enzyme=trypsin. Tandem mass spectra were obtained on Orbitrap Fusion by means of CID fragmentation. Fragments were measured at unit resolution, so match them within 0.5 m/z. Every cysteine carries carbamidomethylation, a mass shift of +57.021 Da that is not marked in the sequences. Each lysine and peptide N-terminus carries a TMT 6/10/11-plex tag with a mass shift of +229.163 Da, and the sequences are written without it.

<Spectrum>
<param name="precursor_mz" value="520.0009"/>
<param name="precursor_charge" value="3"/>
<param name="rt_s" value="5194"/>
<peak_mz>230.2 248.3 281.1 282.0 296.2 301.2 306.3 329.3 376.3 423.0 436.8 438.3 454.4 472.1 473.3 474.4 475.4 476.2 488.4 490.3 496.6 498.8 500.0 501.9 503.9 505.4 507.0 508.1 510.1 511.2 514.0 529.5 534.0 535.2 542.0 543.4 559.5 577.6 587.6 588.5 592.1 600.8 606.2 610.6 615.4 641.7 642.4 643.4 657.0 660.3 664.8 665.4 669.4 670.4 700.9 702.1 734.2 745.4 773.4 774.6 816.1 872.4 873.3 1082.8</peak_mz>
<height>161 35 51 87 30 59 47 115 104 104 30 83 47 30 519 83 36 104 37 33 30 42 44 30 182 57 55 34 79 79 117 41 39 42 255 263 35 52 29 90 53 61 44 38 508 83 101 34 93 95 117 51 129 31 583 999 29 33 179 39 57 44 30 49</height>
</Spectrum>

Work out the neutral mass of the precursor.
Take the m/z, subtract 1.00728, multiply what remains by 3, and you get 1556.981 Da.

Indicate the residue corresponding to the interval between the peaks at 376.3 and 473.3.
A difference of 97.0 is observed; it matches proline (P), residue mass 97.1.

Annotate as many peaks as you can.
y1 +K (376.3); y2 +P (473.3); y8(2+) (542.0); y9(2+) +F (615.4); b2 +VF (476.2); b4 +PS (660.3); b5 +I (773.4); b6 +V (872.4); b6(2+) (436.8); b8(2+) +GR (543.4); y4-NH3 (669.4); b4-H2O (642.4); a1 (301.2); b1 or y7(3+) (329.3); prec-H2O(3+) (514.0); y2 iso1 (474.4); b4-H2O iso1 (643.4); y4-NH3 iso1 (670.4); b5 iso1 (774.6); b6 iso1 (873.3)

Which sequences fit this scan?
VFPSIVGRPK
Estimated probability: 99%
Alternative assignments: none found

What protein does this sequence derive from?
Actin 2 (PAPYR_5869, A0ABQ8UGT6), residues 117 to 126.

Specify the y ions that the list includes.
y1, y2, y8 and y9.

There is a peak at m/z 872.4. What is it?
m/z 872.4 is identified as b6, representing the first 6 residues (VFPSIV), charge 1+.